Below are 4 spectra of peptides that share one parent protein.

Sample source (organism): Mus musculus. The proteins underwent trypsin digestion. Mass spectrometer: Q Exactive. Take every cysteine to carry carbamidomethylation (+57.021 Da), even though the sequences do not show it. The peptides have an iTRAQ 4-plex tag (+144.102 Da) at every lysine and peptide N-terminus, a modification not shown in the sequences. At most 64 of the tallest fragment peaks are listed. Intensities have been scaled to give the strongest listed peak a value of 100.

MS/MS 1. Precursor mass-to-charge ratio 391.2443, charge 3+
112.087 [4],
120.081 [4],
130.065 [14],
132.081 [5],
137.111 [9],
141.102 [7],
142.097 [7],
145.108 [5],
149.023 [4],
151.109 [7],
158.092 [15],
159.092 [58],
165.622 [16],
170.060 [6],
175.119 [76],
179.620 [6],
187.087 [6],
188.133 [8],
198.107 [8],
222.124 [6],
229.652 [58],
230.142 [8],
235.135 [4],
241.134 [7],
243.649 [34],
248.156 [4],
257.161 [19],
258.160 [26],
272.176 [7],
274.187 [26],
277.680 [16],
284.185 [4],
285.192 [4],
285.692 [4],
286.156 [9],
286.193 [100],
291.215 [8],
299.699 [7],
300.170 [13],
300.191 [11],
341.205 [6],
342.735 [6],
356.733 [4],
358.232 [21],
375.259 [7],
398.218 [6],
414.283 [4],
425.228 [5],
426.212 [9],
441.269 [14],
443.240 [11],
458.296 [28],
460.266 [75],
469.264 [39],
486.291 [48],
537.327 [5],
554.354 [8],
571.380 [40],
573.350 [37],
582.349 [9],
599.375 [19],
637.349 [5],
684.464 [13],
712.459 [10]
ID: RGQILWVR
Reliability: high, 99%
Interpreted peaks: y1 175.119, y2 274.187, y3 460.266, y4 573.350, b1^2+ 151.109, b2 358.232, b2^2+ 179.620, b3 486.291, b3^2+ 243.649, b4 599.375, b4^2+ 300.191, b5 712.459, b5^2+ 356.733, y1-NH3 158.092, y2-NH3 257.161, y3-NH3 443.240, y3-NH3^2+ 222.124, b2-NH3 341.205, b3-NH3 469.264, b3-NH3^2+ 235.135, b4-NH3 582.349, a3 458.296, a4 571.380, a5 684.464, int. WV-CO 258.160, int. LW-CO 272.176, int. WV 286.156, int. LW 300.170, immonium R-NH3 112.087, immonium W 159.092, intact tag 145.108

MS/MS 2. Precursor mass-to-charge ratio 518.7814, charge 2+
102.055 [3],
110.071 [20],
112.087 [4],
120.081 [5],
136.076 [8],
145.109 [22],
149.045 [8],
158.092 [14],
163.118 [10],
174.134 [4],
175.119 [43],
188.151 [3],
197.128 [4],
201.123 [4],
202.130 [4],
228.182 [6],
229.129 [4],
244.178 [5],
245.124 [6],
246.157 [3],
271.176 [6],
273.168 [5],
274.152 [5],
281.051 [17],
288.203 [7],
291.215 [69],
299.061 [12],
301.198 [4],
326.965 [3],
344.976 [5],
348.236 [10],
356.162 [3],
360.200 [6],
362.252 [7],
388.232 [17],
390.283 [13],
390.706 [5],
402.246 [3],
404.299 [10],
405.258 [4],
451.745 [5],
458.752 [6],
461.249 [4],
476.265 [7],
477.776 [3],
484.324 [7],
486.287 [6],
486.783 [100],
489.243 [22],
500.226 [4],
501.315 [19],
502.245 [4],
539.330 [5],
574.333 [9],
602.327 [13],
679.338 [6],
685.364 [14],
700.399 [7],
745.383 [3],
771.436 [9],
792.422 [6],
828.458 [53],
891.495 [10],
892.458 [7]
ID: GASEIM(ox)LR
Reliability: high, 99%
Interpreted peaks: y1 175.119, y2 288.203, b1 202.130, b2 273.168, b3 360.200, b4 489.243, b5 602.327, y1-NH3 158.092, y2-NH3 271.176, y4-CH4SO 484.324, y6-CH4SO 700.399, y7-CH4SO 771.436, b6-CH4SO 685.364, a1 174.134, a4 461.249, a5 574.333, p-CH4SO^2+ 486.783, immonium E 102.055, immonium R-NH3 112.087, intact tag 145.109

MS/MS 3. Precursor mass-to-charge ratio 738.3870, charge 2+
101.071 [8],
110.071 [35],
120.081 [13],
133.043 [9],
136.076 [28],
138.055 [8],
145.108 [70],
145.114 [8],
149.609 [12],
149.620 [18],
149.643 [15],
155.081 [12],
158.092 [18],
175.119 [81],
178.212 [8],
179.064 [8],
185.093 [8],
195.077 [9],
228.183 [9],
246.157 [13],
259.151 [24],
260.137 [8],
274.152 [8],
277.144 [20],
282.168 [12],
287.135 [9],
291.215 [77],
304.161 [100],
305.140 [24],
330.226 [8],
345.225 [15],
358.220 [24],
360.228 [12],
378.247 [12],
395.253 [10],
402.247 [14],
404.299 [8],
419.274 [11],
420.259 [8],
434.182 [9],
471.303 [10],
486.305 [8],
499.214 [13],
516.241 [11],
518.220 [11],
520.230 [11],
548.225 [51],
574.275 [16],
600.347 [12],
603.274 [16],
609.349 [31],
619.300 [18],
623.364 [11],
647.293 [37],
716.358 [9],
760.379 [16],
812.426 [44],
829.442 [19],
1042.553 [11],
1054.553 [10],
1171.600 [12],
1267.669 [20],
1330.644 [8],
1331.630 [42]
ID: NVIEPM(ox)ASEGLR
Reliability: high, 98%
Interpreted peaks: y1 175.119, y3 345.225, b1 259.151, b2 358.220, b3 471.303, b4 600.347, y1-NH3 158.092, y8-CH4SO 812.426, y10-CH4SO 1054.553, a2 330.226, intact tag 145.108

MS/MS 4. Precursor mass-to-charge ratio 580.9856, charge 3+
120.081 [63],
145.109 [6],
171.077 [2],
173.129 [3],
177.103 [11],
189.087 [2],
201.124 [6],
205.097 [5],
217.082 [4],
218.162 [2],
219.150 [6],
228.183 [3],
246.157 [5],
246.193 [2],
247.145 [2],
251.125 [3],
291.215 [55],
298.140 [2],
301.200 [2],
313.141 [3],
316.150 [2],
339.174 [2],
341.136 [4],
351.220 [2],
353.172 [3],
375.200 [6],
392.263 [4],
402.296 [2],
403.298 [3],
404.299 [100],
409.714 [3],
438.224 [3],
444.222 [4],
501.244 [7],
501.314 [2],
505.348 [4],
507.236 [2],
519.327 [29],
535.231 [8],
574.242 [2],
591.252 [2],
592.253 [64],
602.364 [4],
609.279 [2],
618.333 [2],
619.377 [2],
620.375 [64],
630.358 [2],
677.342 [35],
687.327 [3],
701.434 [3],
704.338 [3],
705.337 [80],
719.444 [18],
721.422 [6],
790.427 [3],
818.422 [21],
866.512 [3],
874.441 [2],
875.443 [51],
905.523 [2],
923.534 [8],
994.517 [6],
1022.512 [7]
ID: TECGLLGFVTDLK
Reliability: high, 99%
Interpreted peaks: y1 291.215, y2 404.299, y3 519.327, y4 620.375, y5 719.444, y6 866.512, y7 923.534, b1 246.157, b2 375.200, b3 535.231, b4 592.253, b5 705.337, b6 818.422, b7 875.443, b8 1022.512, y3-H2O 501.314, y4-H2O 602.364, y5-H2O 701.434, y5-H2O^2+ 351.220, y7-H2O 905.523, b4-H2O 574.242, b5-H2O 687.327, a1 218.162, a3 507.236, a5 677.342, a6 790.427, a8 994.517, int. VT-CO 173.129, int. GF-CO 177.103, int. TD-CO 189.087, int. VT 201.124, int. GF 205.097, int. TD 217.082, int. FV-CO 219.150, int. FV 247.145, int. VTD-H2O 298.140, int. VTD 316.150, immonium F 120.081, intact tag 145.109

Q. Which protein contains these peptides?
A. Plasma membrane calcium-transporting ATPase 4 (Atp2b4, Q6Q477).

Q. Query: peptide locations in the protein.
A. TECGLLGFVTDLK (536-548), GASEIMLR (593-600), NVIEPMASEGLR (626-637), RGQILWVR (1089-1096).

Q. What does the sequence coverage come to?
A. A total of 41 of 1205 residues (3%).